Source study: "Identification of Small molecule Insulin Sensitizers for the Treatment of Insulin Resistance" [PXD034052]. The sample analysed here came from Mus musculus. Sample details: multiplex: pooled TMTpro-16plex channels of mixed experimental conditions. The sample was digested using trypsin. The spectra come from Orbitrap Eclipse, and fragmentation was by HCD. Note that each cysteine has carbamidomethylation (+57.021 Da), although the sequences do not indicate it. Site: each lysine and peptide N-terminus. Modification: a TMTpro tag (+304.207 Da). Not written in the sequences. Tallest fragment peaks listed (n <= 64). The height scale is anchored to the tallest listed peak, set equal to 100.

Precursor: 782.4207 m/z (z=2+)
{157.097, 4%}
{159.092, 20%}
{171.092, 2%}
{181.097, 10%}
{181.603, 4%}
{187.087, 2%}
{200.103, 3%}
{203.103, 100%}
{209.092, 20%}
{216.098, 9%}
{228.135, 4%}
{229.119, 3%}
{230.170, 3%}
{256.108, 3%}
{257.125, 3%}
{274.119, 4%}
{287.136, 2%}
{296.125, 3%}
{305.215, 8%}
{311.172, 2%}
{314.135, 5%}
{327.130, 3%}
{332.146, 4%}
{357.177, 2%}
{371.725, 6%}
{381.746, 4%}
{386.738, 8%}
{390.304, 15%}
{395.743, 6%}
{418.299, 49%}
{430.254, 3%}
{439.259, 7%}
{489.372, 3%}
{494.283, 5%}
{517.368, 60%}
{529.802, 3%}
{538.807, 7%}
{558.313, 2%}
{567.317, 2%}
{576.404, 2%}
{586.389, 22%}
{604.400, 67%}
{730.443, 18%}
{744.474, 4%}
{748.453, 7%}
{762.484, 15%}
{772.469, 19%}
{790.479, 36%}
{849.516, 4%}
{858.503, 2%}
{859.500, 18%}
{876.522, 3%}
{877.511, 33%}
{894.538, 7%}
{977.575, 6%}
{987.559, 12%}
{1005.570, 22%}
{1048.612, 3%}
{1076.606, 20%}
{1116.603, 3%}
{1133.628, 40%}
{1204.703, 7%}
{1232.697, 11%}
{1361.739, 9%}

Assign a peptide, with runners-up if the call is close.
IVSWSQAGVEPS
Confidence in the match: 0.99

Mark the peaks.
{"y2": 203.103, "y3": 332.146, "b1": 418.299, "b2": 517.368, "b3": 604.400, "b4": 790.479, "b5": 877.511, "b6": 1005.570, "b7": 1076.606, "b8": 1133.628, "b9": 1232.697, "b10": 1361.739, "y3-H2O": 314.135, "b3-H2O": 586.389, "b4-H2O": 772.469, "b5-H2O": 859.500, "b6-H2O": 987.559, "b8-NH3": 1116.603, "a1": 390.304, "a2": 489.372, "a3": 576.404, "a4": 762.484, "a5": 849.516, "a6": 977.575, "a7": 1048.612, "a9": 1204.703, "internal GV": 157.097, "internal QA": 200.103, "internal SQ": 216.098, "internal AGV": 228.135, "internal VE": 229.119, "internal SW-H2O": 256.108, "internal QAG": 257.125, "internal SW": 274.119, "internal SQA": 287.136, "internal AGVE": 357.177, "imm W": 159.092, "tag ion": 305.215}

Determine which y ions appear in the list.
y2 and y3.

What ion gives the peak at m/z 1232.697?
Peak m/z 1232.697 -> b9: the first 9 residues (IVSWSQAGV), charge 1+.

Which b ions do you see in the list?
b1, b2, b3, b4, b5, b6, b7, b8, b9 and b10.